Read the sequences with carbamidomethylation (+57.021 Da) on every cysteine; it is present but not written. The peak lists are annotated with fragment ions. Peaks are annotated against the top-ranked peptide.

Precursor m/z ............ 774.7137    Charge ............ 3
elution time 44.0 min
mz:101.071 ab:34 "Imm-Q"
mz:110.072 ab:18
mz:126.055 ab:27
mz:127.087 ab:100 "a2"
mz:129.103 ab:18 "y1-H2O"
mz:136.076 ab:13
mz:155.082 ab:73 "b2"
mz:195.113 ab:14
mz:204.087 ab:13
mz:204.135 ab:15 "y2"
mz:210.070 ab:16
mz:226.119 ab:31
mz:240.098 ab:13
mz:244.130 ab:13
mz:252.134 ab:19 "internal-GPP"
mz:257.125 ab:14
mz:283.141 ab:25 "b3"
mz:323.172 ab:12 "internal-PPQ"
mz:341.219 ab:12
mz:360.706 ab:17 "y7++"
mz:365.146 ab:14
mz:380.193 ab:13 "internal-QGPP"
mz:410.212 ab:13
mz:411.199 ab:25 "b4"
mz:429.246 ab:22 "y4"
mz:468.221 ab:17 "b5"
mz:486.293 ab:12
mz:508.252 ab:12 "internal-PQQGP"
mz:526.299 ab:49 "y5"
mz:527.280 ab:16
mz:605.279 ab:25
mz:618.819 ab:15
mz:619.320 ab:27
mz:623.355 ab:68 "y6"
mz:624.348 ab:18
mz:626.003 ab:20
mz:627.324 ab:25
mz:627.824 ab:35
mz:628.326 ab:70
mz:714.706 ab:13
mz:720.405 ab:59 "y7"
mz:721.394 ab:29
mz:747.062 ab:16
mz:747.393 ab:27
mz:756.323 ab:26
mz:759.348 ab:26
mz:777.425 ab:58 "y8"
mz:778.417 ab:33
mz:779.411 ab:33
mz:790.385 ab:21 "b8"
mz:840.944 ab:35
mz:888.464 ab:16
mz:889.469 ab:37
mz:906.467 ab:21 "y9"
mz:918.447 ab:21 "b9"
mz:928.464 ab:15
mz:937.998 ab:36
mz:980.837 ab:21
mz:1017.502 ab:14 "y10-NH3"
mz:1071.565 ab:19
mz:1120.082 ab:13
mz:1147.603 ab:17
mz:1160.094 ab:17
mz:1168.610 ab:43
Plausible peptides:
1. GPQQGPPQQGGQQQQ[+0.9840]GPPPPQGK | very likely
Theoretical neutral mass: 2321.1149 Da; Error: +1.9 ppm; Cleavages seen: 13 of 22; Protein: Salivary acidic proline-rich phosphoprotein 1/2 (PRH1, P02810); Species: Homo sapiens; Residues the ladder does not order: G1-P2, P6-Q8, G10-Q14, P20-Q21, G22-K23

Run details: The analysed material came from Homo sapiens. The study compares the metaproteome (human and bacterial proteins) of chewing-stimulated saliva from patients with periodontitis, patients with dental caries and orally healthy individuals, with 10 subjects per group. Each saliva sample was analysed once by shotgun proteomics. Recorded for this sample: material: stimulated saliva; extract: LysC and trypsin digest; method: nano-LC C18 reversed phase, Q Exactive HF, top12 DDA HCD. Fragmented by HCD.